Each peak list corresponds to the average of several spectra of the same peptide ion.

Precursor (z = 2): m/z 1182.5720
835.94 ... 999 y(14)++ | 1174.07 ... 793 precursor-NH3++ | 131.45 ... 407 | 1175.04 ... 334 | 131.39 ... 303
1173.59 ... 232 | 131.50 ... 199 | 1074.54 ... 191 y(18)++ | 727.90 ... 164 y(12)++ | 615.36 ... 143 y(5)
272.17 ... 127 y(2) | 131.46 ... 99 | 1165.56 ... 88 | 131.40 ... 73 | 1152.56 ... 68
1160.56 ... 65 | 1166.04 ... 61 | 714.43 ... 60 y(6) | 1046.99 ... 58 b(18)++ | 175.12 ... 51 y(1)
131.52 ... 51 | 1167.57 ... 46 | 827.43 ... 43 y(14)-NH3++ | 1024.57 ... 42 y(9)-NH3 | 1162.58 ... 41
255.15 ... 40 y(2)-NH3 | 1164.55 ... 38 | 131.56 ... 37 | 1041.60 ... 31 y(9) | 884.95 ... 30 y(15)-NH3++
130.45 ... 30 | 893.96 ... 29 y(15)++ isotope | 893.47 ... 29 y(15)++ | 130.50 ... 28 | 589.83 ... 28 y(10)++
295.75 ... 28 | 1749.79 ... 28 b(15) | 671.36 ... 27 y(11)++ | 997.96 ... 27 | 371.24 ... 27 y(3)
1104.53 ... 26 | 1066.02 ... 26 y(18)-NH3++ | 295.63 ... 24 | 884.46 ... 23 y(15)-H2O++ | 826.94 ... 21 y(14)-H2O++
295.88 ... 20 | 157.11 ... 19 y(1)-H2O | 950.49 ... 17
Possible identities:
1. SEFTNDSELYHGNRVPFVPR	confident, 99%
Mods: none
Calculated mass: 2363.1295 Da
Explained intensity: 56%

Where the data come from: Biological source: Escherichia coli. MS2 fragmentation method: HCD.